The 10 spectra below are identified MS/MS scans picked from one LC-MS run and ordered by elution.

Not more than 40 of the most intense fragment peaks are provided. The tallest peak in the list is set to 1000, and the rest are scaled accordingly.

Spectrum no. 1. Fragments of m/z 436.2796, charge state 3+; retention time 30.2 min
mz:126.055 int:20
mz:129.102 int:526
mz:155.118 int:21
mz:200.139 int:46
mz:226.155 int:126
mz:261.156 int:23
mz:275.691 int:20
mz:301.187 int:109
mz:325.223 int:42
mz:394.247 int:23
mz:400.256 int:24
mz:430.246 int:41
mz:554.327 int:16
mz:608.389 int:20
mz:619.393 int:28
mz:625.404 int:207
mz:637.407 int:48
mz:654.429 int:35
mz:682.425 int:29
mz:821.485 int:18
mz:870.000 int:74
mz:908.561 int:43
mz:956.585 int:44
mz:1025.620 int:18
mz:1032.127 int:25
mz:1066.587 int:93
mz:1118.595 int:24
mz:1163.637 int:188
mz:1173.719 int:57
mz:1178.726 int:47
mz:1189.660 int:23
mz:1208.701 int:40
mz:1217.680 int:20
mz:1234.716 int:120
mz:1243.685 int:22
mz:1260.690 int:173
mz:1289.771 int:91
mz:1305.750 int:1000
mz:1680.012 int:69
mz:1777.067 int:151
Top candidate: KAAKPSVPKVPKG
Estimated confidence: 0.90
Calculated mass: 1305.8133 Da
Fragment annotation:
mz:126.055 int:20 n/a
mz:129.102 int:526 n/a
mz:155.118 int:21 n/a
mz:200.139 int:46 b2
mz:226.155 int:126 n/a
mz:261.156 int:23 n/a
mz:275.691 int:20 n/a
mz:301.187 int:109 y3
mz:325.223 int:42 n/a
mz:394.247 int:23 n/a
mz:400.256 int:24 y4
mz:430.246 int:41 n/a
mz:554.327 int:16 n/a
mz:608.389 int:20 n/a
mz:619.393 int:28 n/a
mz:625.404 int:207 y6
mz:637.407 int:48 n/a
mz:654.429 int:35 a7
mz:682.425 int:29 b7
mz:821.485 int:18 n/a
mz:870.000 int:74 n/a
mz:908.561 int:43 y9
mz:956.585 int:44 n/a
mz:1025.620 int:18 n/a
mz:1032.127 int:25 n/a
mz:1066.587 int:93 n/a
mz:1118.595 int:24 n/a
mz:1163.637 int:188 n/a
mz:1173.719 int:57 n/a
mz:1178.726 int:47 y12
mz:1189.660 int:23 n/a
mz:1208.701 int:40 n/a
mz:1217.680 int:20 n/a
mz:1234.716 int:120 n/a
mz:1243.685 int:22 n/a
mz:1260.690 int:173 n/a
mz:1289.771 int:91 n/a
mz:1305.750 int:1000 n/a
mz:1680.012 int:69 n/a
mz:1777.067 int:151 n/a

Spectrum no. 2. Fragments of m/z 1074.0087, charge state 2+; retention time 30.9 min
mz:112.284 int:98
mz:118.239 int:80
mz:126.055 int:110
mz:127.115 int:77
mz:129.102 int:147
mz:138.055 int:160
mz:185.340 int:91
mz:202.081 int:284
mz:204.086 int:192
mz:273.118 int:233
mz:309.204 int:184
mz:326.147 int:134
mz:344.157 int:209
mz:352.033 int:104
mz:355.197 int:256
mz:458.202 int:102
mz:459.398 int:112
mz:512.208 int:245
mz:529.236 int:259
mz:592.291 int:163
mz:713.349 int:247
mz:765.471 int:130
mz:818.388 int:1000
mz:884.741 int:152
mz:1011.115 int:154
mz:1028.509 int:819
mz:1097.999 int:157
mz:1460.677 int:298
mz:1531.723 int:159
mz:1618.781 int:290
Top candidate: NSAANASATTTEPLPEKTQES
Estimated confidence: 0.90
Calculated mass: 2146.0026 Da | Source protein: Tumor protein D52 (TPD52, P55327)
Fragment annotation:
mz:112.284 int:98 n/a
mz:118.239 int:80 n/a
mz:126.055 int:110 n/a
mz:127.115 int:77 n/a
mz:129.102 int:147 n/a
mz:138.055 int:160 n/a
mz:185.340 int:91 n/a
mz:202.081 int:284 b2
mz:204.086 int:192 n/a
mz:273.118 int:233 b3
mz:309.204 int:184 n/a
mz:326.147 int:134 b4-H2O
mz:344.157 int:209 b4
mz:352.033 int:104 n/a
mz:355.197 int:256 internal PEK
mz:458.202 int:102 b5
mz:459.398 int:112 n/a
mz:512.208 int:245 b6-NH3
mz:529.236 int:259 b6
mz:592.291 int:163 y5
mz:713.349 int:247 internal PEKTQE
mz:765.471 int:130 n/a
mz:818.388 int:1000 y7
mz:884.741 int:152 n/a
mz:1011.115 int:154 n/a
mz:1028.509 int:819 y9
mz:1097.999 int:157 n/a
mz:1460.677 int:298 n/a
mz:1531.723 int:159 y14
mz:1618.781 int:290 y15

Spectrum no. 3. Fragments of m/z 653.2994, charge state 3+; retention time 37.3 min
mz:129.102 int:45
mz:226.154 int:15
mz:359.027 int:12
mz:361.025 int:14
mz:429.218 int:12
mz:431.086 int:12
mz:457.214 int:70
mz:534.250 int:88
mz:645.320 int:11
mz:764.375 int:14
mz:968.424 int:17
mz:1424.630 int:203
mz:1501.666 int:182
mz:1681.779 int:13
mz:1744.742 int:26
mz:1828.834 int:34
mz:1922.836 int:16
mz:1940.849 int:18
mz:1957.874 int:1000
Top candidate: GRGGEPRAYFMSDTREE
Estimated confidence: 0.90
Calculated mass: 1956.8748 Da | Source protein: Secretogranin-1 (CHGB, P05060)
Fragment annotation:
mz:129.102 int:45 n/a
mz:226.154 int:15 n/a
mz:359.027 int:12 n/a
mz:361.025 int:14 n/a
mz:429.218 int:12 a5
mz:431.086 int:12 n/a
mz:457.214 int:70 b5
mz:534.250 int:88 y4
mz:645.320 int:11 n/a
mz:764.375 int:14 b8-NH3
mz:968.424 int:17 n/a
mz:1424.630 int:203 b13
mz:1501.666 int:182 y12
mz:1681.779 int:13 b15
mz:1744.742 int:26 y15
mz:1828.834 int:34 n/a
mz:1922.836 int:16 n/a
mz:1940.849 int:18 n/a
mz:1957.874 int:1000 precursor

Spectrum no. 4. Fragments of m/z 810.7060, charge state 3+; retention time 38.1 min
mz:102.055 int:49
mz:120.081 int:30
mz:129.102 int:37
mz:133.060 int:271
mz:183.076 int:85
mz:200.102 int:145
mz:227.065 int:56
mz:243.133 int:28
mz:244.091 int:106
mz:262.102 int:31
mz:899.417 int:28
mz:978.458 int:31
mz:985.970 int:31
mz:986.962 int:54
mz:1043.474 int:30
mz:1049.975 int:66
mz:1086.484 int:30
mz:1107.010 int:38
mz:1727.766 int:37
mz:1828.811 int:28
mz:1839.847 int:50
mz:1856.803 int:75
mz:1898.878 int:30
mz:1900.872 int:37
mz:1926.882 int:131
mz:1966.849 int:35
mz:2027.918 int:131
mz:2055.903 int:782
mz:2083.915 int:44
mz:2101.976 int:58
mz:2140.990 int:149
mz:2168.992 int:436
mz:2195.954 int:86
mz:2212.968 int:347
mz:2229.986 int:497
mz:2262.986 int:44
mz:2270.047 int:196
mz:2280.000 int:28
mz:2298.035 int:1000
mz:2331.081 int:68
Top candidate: AQEEAEAEERRLQEQEELEN
Estimated confidence: 0.90
Calculated mass: 2429.0943 Da | Source protein: Neurosecretory protein VGF (VGF, O15240)
Fragment annotation:
mz:102.055 int:49 immonium E
mz:120.081 int:30 n/a
mz:129.102 int:37 n/a
mz:133.060 int:271 y1
mz:183.076 int:85 b2-NH3
mz:200.102 int:145 b2
mz:227.065 int:56 n/a
mz:243.133 int:28 internal EL
mz:244.091 int:106 y2-H2O
mz:262.102 int:31 y2
mz:899.417 int:28 b15^2
mz:978.458 int:31 n/a
mz:985.970 int:31 n/a
mz:986.962 int:54 y16^2
mz:1043.474 int:30 n/a
mz:1049.975 int:66 n/a
mz:1086.484 int:30 n/a
mz:1107.010 int:38 n/a
mz:1727.766 int:37 n/a
mz:1828.811 int:28 n/a
mz:1839.847 int:50 n/a
mz:1856.803 int:75 n/a
mz:1898.878 int:30 a16
mz:1900.872 int:37 n/a
mz:1926.882 int:131 b16
mz:1966.849 int:35 n/a
mz:2027.918 int:131 a17
mz:2055.903 int:782 b17
mz:2083.915 int:44 n/a
mz:2101.976 int:58 n/a
mz:2140.990 int:149 a18
mz:2168.992 int:436 b18
mz:2195.954 int:86 n/a
mz:2212.968 int:347 y18-H2O
mz:2229.986 int:497 n/a
mz:2262.986 int:44 n/a
mz:2270.047 int:196 a19
mz:2280.000 int:28 n/a
mz:2298.035 int:1000 b19
mz:2331.081 int:68 n/a

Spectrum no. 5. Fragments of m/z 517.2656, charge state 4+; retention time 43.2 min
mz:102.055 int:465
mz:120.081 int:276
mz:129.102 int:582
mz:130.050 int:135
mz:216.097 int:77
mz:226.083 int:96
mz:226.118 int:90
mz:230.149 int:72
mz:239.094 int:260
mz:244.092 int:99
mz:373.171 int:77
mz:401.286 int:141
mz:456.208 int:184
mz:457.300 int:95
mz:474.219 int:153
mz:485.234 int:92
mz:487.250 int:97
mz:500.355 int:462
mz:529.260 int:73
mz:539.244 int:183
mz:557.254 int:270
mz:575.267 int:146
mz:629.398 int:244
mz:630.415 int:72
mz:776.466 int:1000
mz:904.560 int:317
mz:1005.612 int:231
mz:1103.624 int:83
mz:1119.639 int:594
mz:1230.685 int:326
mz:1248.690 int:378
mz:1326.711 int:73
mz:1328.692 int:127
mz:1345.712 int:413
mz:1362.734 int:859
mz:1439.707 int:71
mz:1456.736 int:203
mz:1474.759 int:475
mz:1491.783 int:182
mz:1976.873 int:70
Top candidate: DKETTENENTKFEVRLL
Estimated confidence: 0.95
Calculated mass: 2065.0328 Da | Source protein: Secretogranin-1 (CHGB, P05060)
Fragment annotation:
mz:102.055 int:465 immonium E
mz:120.081 int:276 immonium F
mz:129.102 int:582 n/a
mz:130.050 int:135 n/a
mz:216.097 int:77 internal NT
mz:226.083 int:96 internal EN-H2O
mz:226.118 int:90 b2-H2O
mz:230.149 int:72 internal TK
mz:239.094 int:260 n/a
mz:244.092 int:99 internal EN
mz:373.171 int:77 b3
mz:401.286 int:141 y3
mz:456.208 int:184 b4-H2O
mz:457.300 int:95 n/a
mz:474.219 int:153 b4
mz:485.234 int:92 n/a
mz:487.250 int:97 n/a
mz:500.355 int:462 y4
mz:529.260 int:73 n/a
mz:539.244 int:183 n/a
mz:557.254 int:270 b5-H2O
mz:575.267 int:146 b5
mz:629.398 int:244 y5
mz:630.415 int:72 n/a
mz:776.466 int:1000 y6
mz:904.560 int:317 y7
mz:1005.612 int:231 y8
mz:1103.624 int:83 n/a
mz:1119.639 int:594 n/a
mz:1230.685 int:326 y10-H2O
mz:1248.690 int:378 y10
mz:1326.711 int:73 n/a
mz:1328.692 int:127 n/a
mz:1345.712 int:413 y11-NH3
mz:1362.734 int:859 y11
mz:1439.707 int:71 n/a
mz:1456.736 int:203 n/a
mz:1474.759 int:475 y12-NH3
mz:1491.783 int:182 y12
mz:1976.873 int:70 n/a

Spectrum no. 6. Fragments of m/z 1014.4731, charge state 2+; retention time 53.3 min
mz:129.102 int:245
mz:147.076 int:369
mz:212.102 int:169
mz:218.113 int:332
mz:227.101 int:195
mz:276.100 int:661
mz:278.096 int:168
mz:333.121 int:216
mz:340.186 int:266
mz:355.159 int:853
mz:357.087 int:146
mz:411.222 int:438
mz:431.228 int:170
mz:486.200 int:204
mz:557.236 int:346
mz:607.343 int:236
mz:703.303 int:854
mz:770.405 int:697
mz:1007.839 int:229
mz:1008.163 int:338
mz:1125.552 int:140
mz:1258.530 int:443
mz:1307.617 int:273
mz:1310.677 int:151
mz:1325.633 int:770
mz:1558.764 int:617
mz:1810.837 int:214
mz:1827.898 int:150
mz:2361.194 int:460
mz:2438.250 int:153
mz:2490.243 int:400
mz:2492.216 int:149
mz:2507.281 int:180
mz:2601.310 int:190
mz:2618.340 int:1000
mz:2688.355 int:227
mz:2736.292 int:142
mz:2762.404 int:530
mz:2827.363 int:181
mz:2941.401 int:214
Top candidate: APLEPVYPGDNATPEQMAQ
Estimated confidence: 0.90
Calculated mass: 2026.9306 Da | Source protein: Pancreatic polypeptide prohormone (PPY, P01298)
Fragment annotation:
mz:129.102 int:245 n/a
mz:147.076 int:369 y1
mz:212.102 int:169 n/a
mz:218.113 int:332 y2
mz:227.101 int:195 n/a
mz:276.100 int:661 n/a
mz:278.096 int:168 n/a
mz:333.121 int:216 n/a
mz:340.186 int:266 internal PLE
mz:355.159 int:853 internal PEQ
mz:357.087 int:146 n/a
mz:411.222 int:438 b4
mz:431.228 int:170 n/a
mz:486.200 int:204 internal PEQM
mz:557.236 int:346 internal PEQMA
mz:607.343 int:236 b6
mz:703.303 int:854 y6
mz:770.405 int:697 b7
mz:1007.839 int:229 n/a
mz:1008.163 int:338 n/a
mz:1125.552 int:140 n/a
mz:1258.530 int:443 y12
mz:1307.617 int:273 b13-H2O
mz:1310.677 int:151 n/a
mz:1325.633 int:770 b13
mz:1558.764 int:617 n/a
mz:1810.837 int:214 b17
mz:1827.898 int:150 n/a
mz:2361.194 int:460 n/a
mz:2438.250 int:153 n/a
mz:2490.243 int:400 n/a
mz:2492.216 int:149 n/a
mz:2507.281 int:180 n/a
mz:2601.310 int:190 n/a
mz:2618.340 int:1000 n/a
mz:2688.355 int:227 n/a
mz:2736.292 int:142 n/a
mz:2762.404 int:530 n/a
mz:2827.363 int:181 n/a
mz:2941.401 int:214 n/a

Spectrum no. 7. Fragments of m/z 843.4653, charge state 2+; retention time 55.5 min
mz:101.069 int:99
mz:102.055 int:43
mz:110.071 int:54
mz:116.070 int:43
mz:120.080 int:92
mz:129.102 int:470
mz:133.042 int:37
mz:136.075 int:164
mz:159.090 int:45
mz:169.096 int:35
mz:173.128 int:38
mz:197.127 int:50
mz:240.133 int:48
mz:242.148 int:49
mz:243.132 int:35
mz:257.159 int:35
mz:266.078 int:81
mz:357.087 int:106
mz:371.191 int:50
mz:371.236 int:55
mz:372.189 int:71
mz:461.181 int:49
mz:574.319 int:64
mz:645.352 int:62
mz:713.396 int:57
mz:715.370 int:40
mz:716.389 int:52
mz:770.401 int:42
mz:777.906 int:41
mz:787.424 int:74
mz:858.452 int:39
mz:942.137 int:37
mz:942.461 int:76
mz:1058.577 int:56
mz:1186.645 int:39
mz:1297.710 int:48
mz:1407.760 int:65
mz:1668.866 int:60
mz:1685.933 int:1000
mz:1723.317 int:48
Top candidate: (pyro)-QFLQKSLAAAAGKQEL
Estimated confidence: 0.99
Calculated mass: 1684.9148 Da | Source protein: Somatostatin (SST, P61278)
Fragment annotation:
mz:101.069 int:99 immonium Q
mz:102.055 int:43 immonium E
mz:110.071 int:54 n/a
mz:116.070 int:43 n/a
mz:120.080 int:92 immonium F
mz:129.102 int:470 n/a
mz:133.042 int:37 n/a
mz:136.075 int:164 n/a
mz:159.090 int:45 n/a
mz:169.096 int:35 n/a
mz:173.128 int:38 n/a
mz:197.127 int:50 n/a
mz:240.133 int:48 n/a
mz:242.148 int:49 n/a
mz:243.132 int:35 y2-H2O
mz:257.159 int:35 internal AGK
mz:266.078 int:81 n/a
mz:357.087 int:106 n/a
mz:371.191 int:50 y3-H2O
mz:371.236 int:55 n/a
mz:372.189 int:71 b3
mz:461.181 int:49 n/a
mz:574.319 int:64 y5
mz:645.352 int:62 y6
mz:713.396 int:57 b14^2
mz:715.370 int:40 b6
mz:716.389 int:52 y7
mz:770.401 int:42 y8-NH3
mz:777.906 int:41 b15^2
mz:787.424 int:74 y8
mz:858.452 int:39 y9
mz:942.137 int:37 n/a
mz:942.461 int:76 n/a
mz:1058.577 int:56 y11
mz:1186.645 int:39 n/a
mz:1297.710 int:48 b13
mz:1407.760 int:65 b14-H2O
mz:1668.866 int:60 n/a
mz:1685.933 int:1000 n/a
mz:1723.317 int:48 n/a

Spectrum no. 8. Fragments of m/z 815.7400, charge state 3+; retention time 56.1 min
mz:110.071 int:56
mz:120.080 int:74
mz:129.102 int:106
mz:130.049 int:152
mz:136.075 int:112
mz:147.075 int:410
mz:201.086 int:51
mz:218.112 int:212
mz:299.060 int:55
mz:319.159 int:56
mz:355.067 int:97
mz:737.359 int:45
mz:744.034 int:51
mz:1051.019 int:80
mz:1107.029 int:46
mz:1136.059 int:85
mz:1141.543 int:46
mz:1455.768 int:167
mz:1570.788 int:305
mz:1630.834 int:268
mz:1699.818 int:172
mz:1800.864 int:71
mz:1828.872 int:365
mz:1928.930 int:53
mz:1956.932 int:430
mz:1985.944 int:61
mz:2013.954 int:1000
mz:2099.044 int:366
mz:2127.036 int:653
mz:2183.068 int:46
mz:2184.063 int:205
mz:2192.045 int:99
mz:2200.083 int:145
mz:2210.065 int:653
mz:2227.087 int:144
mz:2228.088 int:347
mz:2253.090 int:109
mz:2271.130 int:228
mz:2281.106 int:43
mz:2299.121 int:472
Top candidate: (ac)-MEKLRRVLSGQDDEEQGLTAQ
Estimated confidence: 0.90
Calculated mass: 2444.1966 Da
Fragment annotation:
mz:110.071 int:56 n/a
mz:120.080 int:74 n/a
mz:129.102 int:106 n/a
mz:130.049 int:152 y1-NH3
mz:136.075 int:112 n/a
mz:147.075 int:410 y1
mz:201.086 int:51 y2-NH3
mz:218.112 int:212 y2
mz:299.060 int:55 n/a
mz:319.159 int:56 y3
mz:355.067 int:97 n/a
mz:737.359 int:45 n/a
mz:744.034 int:51 n/a
mz:1051.019 int:80 n/a
mz:1107.029 int:46 n/a
mz:1136.059 int:85 n/a
mz:1141.543 int:46 b20-NH3^2
mz:1455.768 int:167 b12
mz:1570.788 int:305 b13
mz:1630.834 int:268 n/a
mz:1699.818 int:172 b14
mz:1800.864 int:71 n/a
mz:1828.872 int:365 b15
mz:1928.930 int:53 a16
mz:1956.932 int:430 b16
mz:1985.944 int:61 n/a
mz:2013.954 int:1000 b17
mz:2099.044 int:366 a18
mz:2127.036 int:653 b18
mz:2183.068 int:46 n/a
mz:2184.063 int:205 n/a
mz:2192.045 int:99 n/a
mz:2200.083 int:145 a19
mz:2210.065 int:653 b19-H2O
mz:2227.087 int:144 n/a
mz:2228.088 int:347 b19
mz:2253.090 int:109 n/a
mz:2271.130 int:228 a20
mz:2281.106 int:43 b20-H2O
mz:2299.121 int:472 b20

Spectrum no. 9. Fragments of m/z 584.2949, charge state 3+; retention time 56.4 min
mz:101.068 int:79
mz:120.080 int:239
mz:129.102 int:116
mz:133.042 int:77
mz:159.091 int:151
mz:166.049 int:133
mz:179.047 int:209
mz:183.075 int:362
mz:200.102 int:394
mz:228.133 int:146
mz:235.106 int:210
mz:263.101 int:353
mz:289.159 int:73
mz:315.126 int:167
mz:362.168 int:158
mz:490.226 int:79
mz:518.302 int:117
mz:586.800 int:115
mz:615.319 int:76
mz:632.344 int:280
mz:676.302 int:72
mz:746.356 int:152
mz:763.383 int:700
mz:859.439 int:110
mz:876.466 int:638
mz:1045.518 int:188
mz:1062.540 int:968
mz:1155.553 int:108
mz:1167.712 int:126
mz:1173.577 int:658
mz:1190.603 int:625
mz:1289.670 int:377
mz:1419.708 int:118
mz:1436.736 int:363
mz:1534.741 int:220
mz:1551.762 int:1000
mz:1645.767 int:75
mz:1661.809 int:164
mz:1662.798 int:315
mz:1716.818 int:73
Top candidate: AQDFVQWLMNTKRN
Estimated confidence: 0.99
Calculated mass: 1749.8621 Da
Fragment annotation:
mz:101.068 int:79 n/a
mz:120.080 int:239 immonium F
mz:129.102 int:116 n/a
mz:133.042 int:77 n/a
mz:159.091 int:151 immonium W
mz:166.049 int:133 n/a
mz:179.047 int:209 n/a
mz:183.075 int:362 b2-NH3
mz:200.102 int:394 b2
mz:228.133 int:146 internal VQ
mz:235.106 int:210 internal DF-CO
mz:263.101 int:353 internal DF
mz:289.159 int:73 y2
mz:315.126 int:167 b3
mz:362.168 int:158 internal DFV
mz:490.226 int:79 internal QDFV
mz:518.302 int:117 y4
mz:586.800 int:115 y9-H2O^2
mz:615.319 int:76 y5-NH3
mz:632.344 int:280 y5
mz:676.302 int:72 n/a
mz:746.356 int:152 y6-NH3
mz:763.383 int:700 y6
mz:859.439 int:110 y7-NH3
mz:876.466 int:638 y7
mz:1045.518 int:188 y8-NH3
mz:1062.540 int:968 y8
mz:1155.553 int:108 n/a
mz:1167.712 int:126 n/a
mz:1173.577 int:658 y9-NH3
mz:1190.603 int:625 y9
mz:1289.670 int:377 y10
mz:1419.708 int:118 y11-NH3
mz:1436.736 int:363 y11
mz:1534.741 int:220 y12-NH3
mz:1551.762 int:1000 y12
mz:1645.767 int:75 n/a
mz:1661.809 int:164 y13-H2O
mz:1662.798 int:315 y13-NH3
mz:1716.818 int:73 n/a

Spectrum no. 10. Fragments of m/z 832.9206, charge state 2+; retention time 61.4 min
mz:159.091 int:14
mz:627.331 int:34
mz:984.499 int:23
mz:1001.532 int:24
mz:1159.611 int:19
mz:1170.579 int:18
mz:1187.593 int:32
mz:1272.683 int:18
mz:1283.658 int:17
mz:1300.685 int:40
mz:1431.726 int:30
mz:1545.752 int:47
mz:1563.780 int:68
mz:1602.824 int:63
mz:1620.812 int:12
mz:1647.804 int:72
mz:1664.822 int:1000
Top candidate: RRAQDFVQWLMNT
Estimated confidence: 0.99
Calculated mass: 1663.8253 Da
Fragment annotation:
mz:159.091 int:14 immonium W
mz:627.331 int:34 b5
mz:984.499 int:23 b8-NH3
mz:1001.532 int:24 b8
mz:1159.611 int:19 a9
mz:1170.579 int:18 b9-NH3
mz:1187.593 int:32 b9
mz:1272.683 int:18 a10
mz:1283.658 int:17 b10-NH3
mz:1300.685 int:40 b10
mz:1431.726 int:30 b11
mz:1545.752 int:47 b12
mz:1563.780 int:68 n/a
mz:1602.824 int:63 n/a
mz:1620.812 int:12 n/a
mz:1647.804 int:72 n/a
mz:1664.822 int:1000 precursor

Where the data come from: Species listed for the study: Homo sapiens and Mus musculus. Undigested sample; no protease applied. What were the spectra measured on? Q Exactive.